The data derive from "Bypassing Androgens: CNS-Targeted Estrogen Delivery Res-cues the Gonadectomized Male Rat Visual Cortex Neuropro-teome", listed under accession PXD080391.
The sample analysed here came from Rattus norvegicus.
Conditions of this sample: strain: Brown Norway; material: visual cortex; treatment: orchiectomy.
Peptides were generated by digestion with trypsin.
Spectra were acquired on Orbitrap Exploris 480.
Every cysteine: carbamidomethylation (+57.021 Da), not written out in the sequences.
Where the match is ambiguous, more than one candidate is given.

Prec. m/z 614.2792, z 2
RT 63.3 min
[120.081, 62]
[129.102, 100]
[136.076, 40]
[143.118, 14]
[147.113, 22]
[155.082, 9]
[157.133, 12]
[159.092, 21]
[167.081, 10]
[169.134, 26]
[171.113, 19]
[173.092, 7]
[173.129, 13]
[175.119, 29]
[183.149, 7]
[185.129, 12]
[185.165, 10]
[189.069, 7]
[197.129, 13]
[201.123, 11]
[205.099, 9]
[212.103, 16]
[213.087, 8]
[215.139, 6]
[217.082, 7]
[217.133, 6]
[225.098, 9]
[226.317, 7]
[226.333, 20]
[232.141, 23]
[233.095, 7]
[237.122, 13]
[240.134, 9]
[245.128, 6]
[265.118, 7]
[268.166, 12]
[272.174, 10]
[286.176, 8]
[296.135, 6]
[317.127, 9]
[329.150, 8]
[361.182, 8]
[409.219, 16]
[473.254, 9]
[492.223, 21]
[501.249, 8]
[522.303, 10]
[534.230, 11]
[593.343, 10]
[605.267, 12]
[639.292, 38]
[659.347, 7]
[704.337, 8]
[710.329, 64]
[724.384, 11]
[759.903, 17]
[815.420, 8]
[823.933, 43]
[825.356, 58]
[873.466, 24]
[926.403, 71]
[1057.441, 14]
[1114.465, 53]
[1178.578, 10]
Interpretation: LGMTDAFMEGR (confidence 99%)
Monoisotopic mass: 1226.5424 Da
Matched intensity: 43%
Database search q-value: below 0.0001
Protein match: Serpin B6 (Serpinb6a, A0ABK0LM84)
Protein's organism: Rattus norvegicus
Residues whose order the peaks leave open: none
Labelled peaks:
[120.081, 62] <F immonium>
[129.102, 100] <unknown>
[136.076, 40] <unknown>
[143.118, 14] <a2>
[147.113, 22] <unknown>
[155.082, 9] <unknown>
[157.133, 12] <unknown>
[159.092, 21] <unknown>
[167.081, 10] <unknown>
[169.134, 26] <unknown>
[171.113, 19] <b2>
[173.092, 7] <unknown>
[173.129, 13] <unknown>
[175.119, 29] <y1>
[183.149, 7] <unknown>
[185.129, 12] <unknown>
[185.165, 10] <unknown>
[189.069, 7] <int GM>
[197.129, 13] <unknown>
[201.123, 11] <unknown>
[205.099, 9] <int MT-CO>
[212.103, 16] <unknown>
[213.087, 8] <unknown>
[215.139, 6] <unknown>
[217.082, 7] <int TD>
[217.133, 6] <unknown>
[225.098, 9] <unknown>
[226.317, 7] <unknown>
[226.333, 20] <unknown>
[232.141, 23] <y2>
[233.095, 7] <int MT>
[237.122, 13] <unknown>
[240.134, 9] <unknown>
[245.128, 6] <unknown>
[265.118, 7] <unknown>
[268.166, 12] <unknown>
[272.174, 10] <unknown>
[286.176, 8] <unknown>
[296.135, 6] <unknown>
[317.127, 9] <unknown>
[329.150, 8] <unknown>
[361.182, 8] <y3>
[409.219, 16] <unknown>
[473.254, 9] <unknown>
[492.223, 21] <y4>
[501.249, 8] <unknown>
[522.303, 10] <unknown>
[534.230, 11] <unknown>
[593.343, 10] <unknown>
[605.267, 12] <unknown>
[639.292, 38] <y5>
[659.347, 7] <unknown>
[704.337, 8] <unknown>
[710.329, 64] <y6>
[724.384, 11] <unknown>
[759.903, 17] <unknown>
[815.420, 8] <unknown>
[823.933, 43] <unknown>
[825.356, 58] <y7>
[873.466, 24] <unknown>
[926.403, 71] <y8>
[1057.441, 14] <y9>
[1114.465, 53] <y10>
[1178.578, 10] <unknown>